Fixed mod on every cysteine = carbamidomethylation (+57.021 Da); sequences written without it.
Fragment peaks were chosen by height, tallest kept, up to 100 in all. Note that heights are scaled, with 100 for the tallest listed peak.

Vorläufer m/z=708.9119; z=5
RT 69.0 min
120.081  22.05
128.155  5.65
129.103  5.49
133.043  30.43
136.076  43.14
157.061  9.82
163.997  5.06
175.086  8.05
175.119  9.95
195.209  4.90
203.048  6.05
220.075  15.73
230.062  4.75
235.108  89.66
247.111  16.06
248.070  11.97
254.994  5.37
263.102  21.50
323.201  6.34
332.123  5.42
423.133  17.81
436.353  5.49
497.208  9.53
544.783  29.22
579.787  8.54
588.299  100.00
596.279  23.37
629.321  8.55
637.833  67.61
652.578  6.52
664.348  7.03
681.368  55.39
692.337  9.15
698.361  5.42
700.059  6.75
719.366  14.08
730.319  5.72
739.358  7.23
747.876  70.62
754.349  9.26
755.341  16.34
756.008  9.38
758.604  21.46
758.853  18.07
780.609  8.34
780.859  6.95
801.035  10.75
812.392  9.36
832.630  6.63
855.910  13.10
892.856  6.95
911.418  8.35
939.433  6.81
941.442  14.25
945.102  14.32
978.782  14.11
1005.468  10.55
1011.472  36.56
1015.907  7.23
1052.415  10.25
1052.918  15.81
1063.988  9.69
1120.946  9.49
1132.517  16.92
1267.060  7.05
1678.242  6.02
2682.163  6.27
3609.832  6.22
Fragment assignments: 175.119 -> y1 +R | 323.201 -> y4++ +WKR | 544.783 -> y9++ | 588.299 -> y10++ +S | 637.833 -> y11++ +V | 719.366 -> y12++ +Y | 747.876 -> y13++ +G | 812.392 -> y14++ +E | 855.910 -> y15++ +S | 941.442 -> y17++ +GN | 1063.988 -> y19++ +NM | 1132.517 -> y20++ +H | 755.341 -> y20+++ | 801.035 -> y21+++ +H | 911.418 -> y24+++ +SIM | 945.102 -> y25+++ +T | 978.782 -> y26+++ +T | 263.102 -> b2 +DF | 423.133 -> b3 +C | 1052.415 -> b19++ | 579.787 -> y10-NH3++ | 629.321 -> y11-NH3++ | 739.358 -> y13-NH3++ | 235.108 -> a2 | 220.075 -> int(CS-CO) | 248.070 -> int(CS) | 120.081 -> imm F | 133.043 -> imm C(cam) | 136.076 -> imm Y | 1052.918 -> b19++ M+1
Rank 1: DFCSPTTSIMHHNMGNSEGYVSGAGEEWKRR
P(correct): 0.99
PTMs: only the fixed ones | Formula: C148H222N46O50S3 | Precursor error: -4.9 ppm | Intensity explained: 65% | Backbone bonds with an ion: 18 of 30 | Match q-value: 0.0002 | From protein: Uncharacterized protein LOC113495989 isoform X3 (LOC113495989, A0A7E5VRP8) | Organism: Trichoplusia ni | Precursor neutral mass: 3539.523 Da

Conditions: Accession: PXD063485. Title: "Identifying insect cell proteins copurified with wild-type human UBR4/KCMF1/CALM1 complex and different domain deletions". The specimen is from Trichoplusia ni. Sample conditions: strain: High Five cells; material: purified recombinant human UBR4/KCMF1/CALM1 complex with copurified insect proteins; extract: HisTrap affinity and size-exclusion purification. The enzyme used for digestion was Asp-N. Recorded with HCD fragmentation (instrument: Orbitrap Exploris 480).